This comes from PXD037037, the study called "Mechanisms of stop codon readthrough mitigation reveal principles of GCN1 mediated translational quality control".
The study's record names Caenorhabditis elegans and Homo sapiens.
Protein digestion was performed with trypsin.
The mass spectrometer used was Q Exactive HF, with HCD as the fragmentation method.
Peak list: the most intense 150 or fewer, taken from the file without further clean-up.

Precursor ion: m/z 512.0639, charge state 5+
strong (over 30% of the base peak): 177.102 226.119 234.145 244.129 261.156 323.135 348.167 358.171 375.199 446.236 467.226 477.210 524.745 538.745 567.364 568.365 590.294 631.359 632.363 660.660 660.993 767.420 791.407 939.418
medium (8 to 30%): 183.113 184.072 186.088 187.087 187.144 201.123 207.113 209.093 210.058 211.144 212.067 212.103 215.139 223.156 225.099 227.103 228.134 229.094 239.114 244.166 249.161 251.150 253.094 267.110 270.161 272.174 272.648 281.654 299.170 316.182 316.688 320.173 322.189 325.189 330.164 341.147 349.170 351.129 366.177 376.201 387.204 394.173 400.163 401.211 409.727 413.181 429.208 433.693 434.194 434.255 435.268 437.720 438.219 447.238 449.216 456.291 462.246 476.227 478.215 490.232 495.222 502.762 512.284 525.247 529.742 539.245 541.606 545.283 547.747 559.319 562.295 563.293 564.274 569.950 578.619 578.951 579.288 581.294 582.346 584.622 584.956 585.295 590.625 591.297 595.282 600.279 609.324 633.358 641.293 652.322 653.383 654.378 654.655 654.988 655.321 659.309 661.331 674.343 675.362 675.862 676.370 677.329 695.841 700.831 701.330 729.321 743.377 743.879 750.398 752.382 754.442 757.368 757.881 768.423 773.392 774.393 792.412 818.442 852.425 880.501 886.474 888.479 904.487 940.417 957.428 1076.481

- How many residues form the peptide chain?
  Number of residues: 22.

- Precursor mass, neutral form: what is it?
  2555.283 Da, where the mass equals 5 times (m/z − 1.00728).

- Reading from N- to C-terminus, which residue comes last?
  Lysine [K].

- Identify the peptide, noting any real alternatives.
    EVHELSFDHLPNLHTLDLANNK	very strong, 99%

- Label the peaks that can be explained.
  {"375.199": "y3", "477.210": "b4-H2O", "446.236": "y4", "348.167": "b6^2", "538.745": "b9-H2O^2", "939.418": "b8-H2O", "261.156": "y2", "358.171": "y3-NH3", "244.129": "y2-NH3", "590.294": "b5-H2O", "467.226": "a4", "201.123": "a2", "940.417": "b8-H2O M+1", "539.245": "b9-H2O^2 M+1", "366.177": "b3", "325.189": "int LPN", "700.831": "b12-H2O^2", "675.362": "y12^2", "957.428": "b8", "595.282": "b10-H2O^2", "495.222": "b4", "400.163": "int FDH", "677.329": "b6-H2O", "462.246": "int HLPN", "478.215": "b4-H2O M+1", "376.201": "y3 M+1", "674.343": "y6", "330.164": "int ELS", "563.293": "int PNLHT", "701.330": "b12-H2O^2 M+1", "559.319": "y5", "757.368": "b13-H2O^2", "447.238": "y4 M+1", "547.747": "b9^2", "1076.481": "b9-H2O", "591.297": "b5-H2O M+1", "676.370": "y12^2 M+2", "299.170": "int LAN", "888.479": "y8", "675.862": "y12^2 M+1", "429.208": "y4-NH3"}